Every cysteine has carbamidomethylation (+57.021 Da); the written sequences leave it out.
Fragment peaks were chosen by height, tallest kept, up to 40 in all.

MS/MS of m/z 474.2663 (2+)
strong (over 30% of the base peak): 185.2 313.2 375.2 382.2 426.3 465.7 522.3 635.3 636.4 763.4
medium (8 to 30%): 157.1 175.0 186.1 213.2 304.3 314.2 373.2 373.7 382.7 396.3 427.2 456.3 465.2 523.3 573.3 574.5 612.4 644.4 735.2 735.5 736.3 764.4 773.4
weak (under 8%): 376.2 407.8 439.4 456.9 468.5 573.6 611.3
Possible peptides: {"ALQLFAER": "99%"}
Modifications: none; Elemental formula: C43H70N12O12; Precursor mass error: -5.9 ppm; Matched intensity: 73%; Bonds covered: 6 of 7; Species: Prymnesium parvum
Peak annotations: y1-H2O or a2 at 157.1; y1 at 175.0; b2 at 185.2; y2 at 304.3; b3 at 313.2; y3 at 375.2; y3 13C at 376.2; y6 2+ at 382.2; b4 at 426.3; b4 13C at 427.2; parent-H2O 2+ at 465.2; y4 at 522.3; y4 13C at 523.3; b5 at 573.3; y5 at 635.3; y5 13C at 636.4; b6 at 644.4; y6 at 763.4; y6 13C at 764.4; b7 at 773.4

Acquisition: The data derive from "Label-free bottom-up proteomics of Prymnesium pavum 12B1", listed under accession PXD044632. The sample material stems from Prymnesium parvum. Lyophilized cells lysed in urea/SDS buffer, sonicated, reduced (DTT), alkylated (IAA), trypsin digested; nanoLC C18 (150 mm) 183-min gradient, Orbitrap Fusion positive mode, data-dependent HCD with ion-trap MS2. The sample: strain: 12B1; material: lyophilized cell pellet; extract: tryptic peptides (urea/SDS lysate). Peptides were produced with trypsin as the protease. Spectra were recorded on Orbitrap Fusion using CID fragmentation. Fragment tolerance: 0.5 m/z.